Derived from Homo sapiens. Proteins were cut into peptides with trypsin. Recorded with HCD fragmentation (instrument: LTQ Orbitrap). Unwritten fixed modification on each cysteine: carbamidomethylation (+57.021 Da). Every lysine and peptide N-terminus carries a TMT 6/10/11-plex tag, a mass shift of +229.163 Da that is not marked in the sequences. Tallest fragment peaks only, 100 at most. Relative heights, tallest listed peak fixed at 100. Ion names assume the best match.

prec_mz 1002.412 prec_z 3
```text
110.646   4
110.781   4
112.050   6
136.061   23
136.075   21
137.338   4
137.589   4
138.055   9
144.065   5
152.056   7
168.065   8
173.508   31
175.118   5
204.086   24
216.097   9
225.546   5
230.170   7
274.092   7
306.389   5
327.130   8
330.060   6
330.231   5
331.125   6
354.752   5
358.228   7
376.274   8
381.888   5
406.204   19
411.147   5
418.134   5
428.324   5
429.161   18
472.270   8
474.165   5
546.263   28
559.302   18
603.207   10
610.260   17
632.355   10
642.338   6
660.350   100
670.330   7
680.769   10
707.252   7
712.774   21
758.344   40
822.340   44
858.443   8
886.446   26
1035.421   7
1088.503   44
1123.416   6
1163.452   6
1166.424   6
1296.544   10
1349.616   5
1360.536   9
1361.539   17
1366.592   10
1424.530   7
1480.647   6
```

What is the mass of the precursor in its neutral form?
3004.214 Da, i.e. (m/z − 1.00728) × 3.

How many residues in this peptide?
Its length is 25 residues.

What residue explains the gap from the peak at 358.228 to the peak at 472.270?
Here the gap is 114.042, a match for asparagine (N) with its residue mass of 114.043.

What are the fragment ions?
175.118: y1
406.204: y4
610.260: y6
822.340: y8
1424.530: y13
712.774: y13^2
358.228: b1
472.270: b2
559.302: b3
660.350: b4
886.446: b6
1088.503: b8
1366.592: b10
1480.647: b11
546.263: y6-CH4SO
758.344: y8-CH4SO
1360.536: y13-CH4SO
680.769: y13-CH4SO^2
642.338: b4-H2O
330.231: a1
632.355: a4
216.097: internal NT
327.130: internal PND
331.125: internal DNT
429.161: internal PESD
474.165: internal PNDM[+15.9949]
603.207: internal PNDM[+15.9949]E
707.252: internal PESDYD
136.075: imm. Y
230.170: cleaved tag

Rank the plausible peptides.
1. QNSTPESDYDNTPNDM[+15.9949]EPDGM[+15.9949]GSSR, probability 99%